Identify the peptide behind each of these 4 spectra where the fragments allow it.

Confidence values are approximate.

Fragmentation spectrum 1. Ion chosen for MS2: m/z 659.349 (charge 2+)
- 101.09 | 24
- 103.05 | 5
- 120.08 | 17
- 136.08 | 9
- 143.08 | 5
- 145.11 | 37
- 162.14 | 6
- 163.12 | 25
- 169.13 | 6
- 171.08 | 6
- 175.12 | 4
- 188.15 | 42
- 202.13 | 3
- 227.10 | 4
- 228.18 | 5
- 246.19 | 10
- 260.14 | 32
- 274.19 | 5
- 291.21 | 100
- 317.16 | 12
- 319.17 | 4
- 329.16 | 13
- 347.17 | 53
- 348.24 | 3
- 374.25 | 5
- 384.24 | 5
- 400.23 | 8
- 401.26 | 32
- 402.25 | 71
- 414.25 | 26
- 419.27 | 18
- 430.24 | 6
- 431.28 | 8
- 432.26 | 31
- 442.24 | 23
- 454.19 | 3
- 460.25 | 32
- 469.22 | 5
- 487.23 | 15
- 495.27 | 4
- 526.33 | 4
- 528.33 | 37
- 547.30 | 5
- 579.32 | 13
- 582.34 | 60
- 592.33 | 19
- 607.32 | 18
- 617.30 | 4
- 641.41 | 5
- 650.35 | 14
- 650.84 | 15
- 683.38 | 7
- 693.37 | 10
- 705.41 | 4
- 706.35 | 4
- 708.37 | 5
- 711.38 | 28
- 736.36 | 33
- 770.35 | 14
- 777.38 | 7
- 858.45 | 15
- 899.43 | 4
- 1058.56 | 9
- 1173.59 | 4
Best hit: (itraq4)-N(deam)SLFEYQK(itraq4) [99%]
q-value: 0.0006
Source protein: Fibrinogen alpha chain (FGA, P02671)
Location: 90-97
Precursor neutral mass: 1316.683 Da
Residues the ladder does not order: none
Identified fragments:
- 101.09 | 24 "unassigned"
- 103.05 | 5 "unassigned"
- 120.08 | 17 "Imm-F"
- 136.08 | 9 "Imm-Y"
- 143.08 | 5 "unassigned"
- 145.11 | 37 "tag ion"
- 162.14 | 6 "unassigned"
- 163.12 | 25 "unassigned"
- 169.13 | 6 "unassigned"
- 171.08 | 6 "unassigned"
- 175.12 | 4 "unassigned"
- 188.15 | 42 "unassigned"
- 202.13 | 3 "unassigned"
- 227.10 | 4 "unassigned"
- 228.18 | 5 "unassigned"
- 246.19 | 10 "unassigned"
- 260.14 | 32 "b1"
- 274.19 | 5 "y1-NH3"
- 291.21 | 100 "y1"
- 317.16 | 12 "unassigned"
- 319.17 | 4 "a2"
- 329.16 | 13 "b2-H2O"
- 347.17 | 53 "b2"
- 348.24 | 3 "unassigned"
- 374.25 | 5 "unassigned"
- 384.24 | 5 "unassigned"
- 400.23 | 8 "unassigned"
- 401.26 | 32 "y2-H2O"
- 402.25 | 71 "y2-NH3"
- 414.25 | 26 "unassigned"
- 419.27 | 18 "y2"
- 430.24 | 6 "unassigned"
- 431.28 | 8 "unassigned"
- 432.26 | 31 "a3"
- 442.24 | 23 "b3-H2O"
- 454.19 | 3 "unassigned"
- 460.25 | 32 "b3"
- 469.22 | 5 "unassigned"
- 487.23 | 15 "unassigned"
- 495.27 | 4 "unassigned"
- 526.33 | 4 "unassigned"
- 528.33 | 37 "unassigned"
- 547.30 | 5 "unassigned"
- 579.32 | 13 "a4"
- 582.34 | 60 "y3"
- 592.33 | 19 "unassigned"
- 607.32 | 18 "b4"
- 617.30 | 4 "unassigned"
- 641.41 | 5 "unassigned"
- 650.35 | 14 "p-H2O^2"
- 650.84 | 15 "p-H2O^2 M+1"
- 683.38 | 7 "unassigned"
- 693.37 | 10 "y4-H2O"
- 705.41 | 4 "unassigned"
- 706.35 | 4 "unassigned"
- 708.37 | 5 "a5"
- 711.38 | 28 "y4"
- 736.36 | 33 "b5"
- 770.35 | 14 "unassigned"
- 777.38 | 7 "unassigned"
- 858.45 | 15 "y5"
- 899.43 | 4 "b6"
- 1058.56 | 9 "y7"
- 1173.59 | 4 "unassigned"

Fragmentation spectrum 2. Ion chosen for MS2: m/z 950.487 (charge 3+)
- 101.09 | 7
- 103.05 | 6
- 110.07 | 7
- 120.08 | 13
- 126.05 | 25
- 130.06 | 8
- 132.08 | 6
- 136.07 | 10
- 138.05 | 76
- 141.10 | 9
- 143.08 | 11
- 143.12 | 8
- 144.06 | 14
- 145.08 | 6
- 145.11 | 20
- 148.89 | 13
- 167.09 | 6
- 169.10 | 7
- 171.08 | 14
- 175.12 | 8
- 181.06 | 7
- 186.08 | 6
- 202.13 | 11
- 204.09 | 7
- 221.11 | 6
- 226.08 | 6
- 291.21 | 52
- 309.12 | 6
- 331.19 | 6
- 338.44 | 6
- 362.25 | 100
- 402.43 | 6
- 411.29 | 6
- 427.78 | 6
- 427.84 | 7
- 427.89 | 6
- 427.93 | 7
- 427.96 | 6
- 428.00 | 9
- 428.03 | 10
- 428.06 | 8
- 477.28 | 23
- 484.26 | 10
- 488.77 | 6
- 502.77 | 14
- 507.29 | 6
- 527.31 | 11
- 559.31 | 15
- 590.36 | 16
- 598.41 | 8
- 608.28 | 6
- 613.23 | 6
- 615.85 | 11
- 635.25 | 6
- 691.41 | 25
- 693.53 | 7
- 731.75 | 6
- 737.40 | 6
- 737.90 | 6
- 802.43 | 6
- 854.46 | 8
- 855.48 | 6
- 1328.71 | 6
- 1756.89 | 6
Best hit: (itraq4)-GM(ox)TRPLSTLISSSQSC(cam)QYTLDAK(itraq4) via the M+1 peak [60%] / (itraq4)-GMTRP(ox)LSTLISSSQSC(cam)QYTLDAK(itraq4) via the M+1 peak [30%]
The peaks do not settle the modification site.
Source protein: Apolipoprotein B-100 (APOB, P04114)
Location: 230-252
Precursor neutral mass: 2848.439 Da (M+1 peak)
Identified fragments for the first candidate:
- 101.09 | 7 "unassigned"
- 103.05 | 6 "unassigned"
- 110.07 | 7 "unassigned"
- 120.08 | 13 "unassigned"
- 126.05 | 25 "unassigned"
- 130.06 | 8 "unassigned"
- 132.08 | 6 "unassigned"
- 136.07 | 10 "Imm-Y"
- 138.05 | 76 "unassigned"
- 141.10 | 9 "unassigned"
- 143.08 | 11 "unassigned"
- 143.12 | 8 "unassigned"
- 144.06 | 14 "unassigned"
- 145.08 | 6 "unassigned"
- 145.11 | 20 "tag ion"
- 148.89 | 13 "unassigned"
- 167.09 | 6 "unassigned"
- 169.10 | 7 "unassigned"
- 171.08 | 14 "unassigned"
- 175.12 | 8 "unassigned"
- 181.06 | 7 "unassigned"
- 186.08 | 6 "unassigned"
- 202.13 | 11 "b1"
- 204.09 | 7 "unassigned"
- 221.11 | 6 "unassigned"
- 226.08 | 6 "unassigned"
- 291.21 | 52 "y1"
- 309.12 | 6 "unassigned"
- 331.19 | 6 "unassigned"
- 338.44 | 6 "unassigned"
- 362.25 | 100 "y2"
- 402.43 | 6 "unassigned"
- 411.29 | 6 "unassigned"
- 427.78 | 6 "unassigned"
- 427.84 | 7 "unassigned"
- 427.89 | 6 "unassigned"
- 427.93 | 7 "unassigned"
- 427.96 | 6 "unassigned"
- 428.00 | 9 "unassigned"
- 428.03 | 10 "unassigned"
- 428.06 | 8 "unassigned"
- 477.28 | 23 "y3"
- 484.26 | 10 "unassigned"
- 488.77 | 6 "unassigned"
- 502.77 | 14 "b8^2"
- 507.29 | 6 "unassigned"
- 527.31 | 11 "unassigned"
- 559.31 | 15 "b9^2"
- 590.36 | 16 "y4"
- 598.41 | 8 "unassigned"
- 608.28 | 6 "unassigned"
- 613.23 | 6 "unassigned"
- 615.85 | 11 "b10^2"
- 635.25 | 6 "unassigned"
- 691.41 | 25 "y5"
- 693.53 | 7 "unassigned"
- 731.75 | 6 "unassigned"
- 737.40 | 6 "b13-H2O^2"
- 737.90 | 6 "b13-H2O^2 M+1"
- 802.43 | 6 "unassigned"
- 854.46 | 8 "y6"
- 855.48 | 6 "unassigned"
- 1328.71 | 6 "unassigned"
- 1756.89 | 6 "unassigned"

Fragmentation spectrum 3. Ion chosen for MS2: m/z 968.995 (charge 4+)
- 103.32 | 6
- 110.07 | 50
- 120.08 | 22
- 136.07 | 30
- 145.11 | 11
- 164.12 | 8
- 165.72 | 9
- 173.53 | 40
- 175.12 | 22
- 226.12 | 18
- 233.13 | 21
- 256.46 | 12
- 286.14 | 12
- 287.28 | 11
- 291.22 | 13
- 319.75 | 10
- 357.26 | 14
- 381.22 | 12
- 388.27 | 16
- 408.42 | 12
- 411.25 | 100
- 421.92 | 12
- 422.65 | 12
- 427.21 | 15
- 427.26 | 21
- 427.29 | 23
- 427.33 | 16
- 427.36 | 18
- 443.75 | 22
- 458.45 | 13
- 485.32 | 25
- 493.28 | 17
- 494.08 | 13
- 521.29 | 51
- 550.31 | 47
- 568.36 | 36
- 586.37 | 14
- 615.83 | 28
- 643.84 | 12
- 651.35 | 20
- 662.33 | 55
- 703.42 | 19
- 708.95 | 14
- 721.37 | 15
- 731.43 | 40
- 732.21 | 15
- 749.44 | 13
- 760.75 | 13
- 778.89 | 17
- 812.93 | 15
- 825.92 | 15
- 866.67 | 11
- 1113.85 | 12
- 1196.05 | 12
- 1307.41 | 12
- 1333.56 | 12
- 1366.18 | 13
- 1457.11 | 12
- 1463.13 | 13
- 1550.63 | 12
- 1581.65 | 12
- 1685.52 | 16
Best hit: (itraq4)-IVQTYHVNMAGTNPYTTITPQEIN(deam)GK(itraq4)WDHVR [85%]
Source protein: Alpha-actinin-1 (ACTN1, P12814)
Location: 578-608
Precursor neutral mass: 3871.951 Da
Residues the ladder does not order: I1-V2, G11-N24, G25-D28, H29-V30
Identified fragments:
- 103.32 | 6 "unassigned"
- 110.07 | 50 "Imm-H"
- 120.08 | 22 "unassigned"
- 136.07 | 30 "Imm-Y"
- 145.11 | 11 "unassigned"
- 164.12 | 8 "unassigned"
- 165.72 | 9 "unassigned"
- 173.53 | 40 "unassigned"
- 175.12 | 22 "y1"
- 226.12 | 18 "int(PQ)"
- 233.13 | 21 "unassigned"
- 256.46 | 12 "unassigned"
- 286.14 | 12 "unassigned"
- 287.28 | 11 "unassigned"
- 291.22 | 13 "unassigned"
- 319.75 | 10 "unassigned"
- 357.26 | 14 "b2"
- 381.22 | 12 "unassigned"
- 388.27 | 16 "unassigned"
- 408.42 | 12 "unassigned"
- 411.25 | 100 "y3"
- 421.92 | 12 "unassigned"
- 422.65 | 12 "unassigned"
- 427.21 | 15 "unassigned"
- 427.26 | 21 "unassigned"
- 427.29 | 23 "unassigned"
- 427.33 | 16 "unassigned"
- 427.36 | 18 "unassigned"
- 443.75 | 22 "b6^2"
- 458.45 | 13 "unassigned"
- 485.32 | 25 "b3"
- 493.28 | 17 "b7^2"
- 494.08 | 13 "unassigned"
- 521.29 | 51 "y7^2"
- 550.31 | 47 "b8^2"
- 568.36 | 36 "b4-H2O"
- 586.37 | 14 "b4"
- 615.83 | 28 "b9^2"
- 643.84 | 12 "unassigned"
- 651.35 | 20 "b10^2"
- 662.33 | 55 "unassigned"
- 703.42 | 19 "unassigned"
- 708.95 | 14 "unassigned"
- 721.37 | 15 "b12-H2O^2"
- 731.43 | 40 "b5-H2O"
- 732.21 | 15 "unassigned"
- 749.44 | 13 "b5"
- 760.75 | 13 "unassigned"
- 778.89 | 17 "b13-NH3^2"
- 812.93 | 15 "unassigned"
- 825.92 | 15 "unassigned"
- 866.67 | 11 "unassigned"
- 1113.85 | 12 "unassigned"
- 1196.05 | 12 "unassigned"
- 1307.41 | 12 "unassigned"
- 1333.56 | 12 "unassigned"
- 1366.18 | 13 "unassigned"
- 1457.11 | 12 "unassigned"
- 1463.13 | 13 "unassigned"
- 1550.63 | 12 "unassigned"
- 1581.65 | 12 "unassigned"
- 1685.52 | 16 "unassigned"

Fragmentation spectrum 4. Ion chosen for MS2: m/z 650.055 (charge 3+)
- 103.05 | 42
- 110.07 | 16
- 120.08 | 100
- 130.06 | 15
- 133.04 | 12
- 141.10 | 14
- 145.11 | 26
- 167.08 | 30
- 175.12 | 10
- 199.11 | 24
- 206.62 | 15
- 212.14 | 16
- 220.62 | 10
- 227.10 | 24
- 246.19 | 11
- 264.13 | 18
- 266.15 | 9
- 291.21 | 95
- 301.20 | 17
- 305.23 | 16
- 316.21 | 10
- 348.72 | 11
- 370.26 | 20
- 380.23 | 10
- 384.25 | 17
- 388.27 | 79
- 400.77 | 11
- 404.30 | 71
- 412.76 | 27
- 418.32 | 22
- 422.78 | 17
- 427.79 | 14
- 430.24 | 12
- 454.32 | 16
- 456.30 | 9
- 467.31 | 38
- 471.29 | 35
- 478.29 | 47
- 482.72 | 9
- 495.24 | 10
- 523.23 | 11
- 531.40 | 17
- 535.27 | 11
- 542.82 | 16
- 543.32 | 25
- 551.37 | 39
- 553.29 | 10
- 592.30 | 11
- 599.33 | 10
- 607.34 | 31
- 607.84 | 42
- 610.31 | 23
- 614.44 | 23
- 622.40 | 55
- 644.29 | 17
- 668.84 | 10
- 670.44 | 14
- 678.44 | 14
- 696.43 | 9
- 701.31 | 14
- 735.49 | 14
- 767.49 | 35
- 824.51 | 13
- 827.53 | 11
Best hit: (itraq4)-K(itraq4)VE(-h2o)SLQEEIAFLK(itraq4) [55%] / (itraq4)-K(itraq4)VES(-h2o)LQEEIAFLK(itraq4) [30%]
The peaks do not settle the modification site.
Source protein: Vimentin (VIM, P08670)
Location: 223-235
Precursor neutral mass: 1947.143 Da
Identified fragments for the first candidate:
- 103.05 | 42 "unassigned"
- 110.07 | 16 "unassigned"
- 120.08 | 100 "Imm-F"
- 130.06 | 15 "unassigned"
- 133.04 | 12 "unassigned"
- 141.10 | 14 "unassigned"
- 145.11 | 26 "tag ion"
- 167.08 | 30 "unassigned"
- 175.12 | 10 "unassigned"
- 199.11 | 24 "unassigned"
- 206.62 | 15 "unassigned"
- 212.14 | 16 "unassigned"
- 220.62 | 10 "unassigned"
- 227.10 | 24 "unassigned"
- 246.19 | 11 "unassigned"
- 264.13 | 18 "unassigned"
- 266.15 | 9 "unassigned"
- 291.21 | 95 "y1"
- 301.20 | 17 "unassigned"
- 305.23 | 16 "unassigned"
- 316.21 | 10 "unassigned"
- 348.72 | 11 "b4-H2O^2"
- 370.26 | 20 "unassigned"
- 380.23 | 10 "unassigned"
- 384.25 | 17 "unassigned"
- 388.27 | 79 "unassigned"
- 400.77 | 11 "unassigned"
- 404.30 | 71 "y2"
- 412.76 | 27 "unassigned"
- 418.32 | 22 "unassigned"
- 422.78 | 17 "unassigned"
- 427.79 | 14 "unassigned"
- 430.24 | 12 "unassigned"
- 454.32 | 16 "unassigned"
- 456.30 | 9 "unassigned"
- 467.31 | 38 "unassigned"
- 471.29 | 35 "unassigned"
- 478.29 | 47 "b6^2"
- 482.72 | 9 "unassigned"
- 495.24 | 10 "unassigned"
- 523.23 | 11 "unassigned"
- 531.40 | 17 "unassigned"
- 535.27 | 11 "unassigned"
- 542.82 | 16 "b7^2"
- 543.32 | 25 "unassigned"
- 551.37 | 39 "y3"
- 553.29 | 10 "unassigned"
- 592.30 | 11 "unassigned"
- 599.33 | 10 "unassigned"
- 607.34 | 31 "b8^2"
- 607.84 | 42 "b8^2 M+1"
- 610.31 | 23 "unassigned"
- 614.44 | 23 "unassigned"
- 622.40 | 55 "y4"
- 644.29 | 17 "unassigned"
- 668.84 | 10 "unassigned"
- 670.44 | 14 "unassigned"
- 678.44 | 14 "unassigned"
- 696.43 | 9 "b4-H2O"
- 701.31 | 14 "unassigned"
- 735.49 | 14 "y5"
- 767.49 | 35 "unassigned"
- 824.51 | 13 "unassigned"
- 827.53 | 11 "b5"

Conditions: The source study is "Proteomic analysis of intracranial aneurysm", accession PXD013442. Sample source (organism): Homo sapiens. Pooled tissue disrupted in liquid nitrogen, lysed in 0.5% SDS/100 mM TEAB, BCA assay; serum pooled and depleted with MARS-14 column; iTRAQ labelling; LC-MS/MS on LTQ Orbitrap. Proteins were digested with trypsin. Which instrument and fragmentation? LTQ Orbitrap and HCD.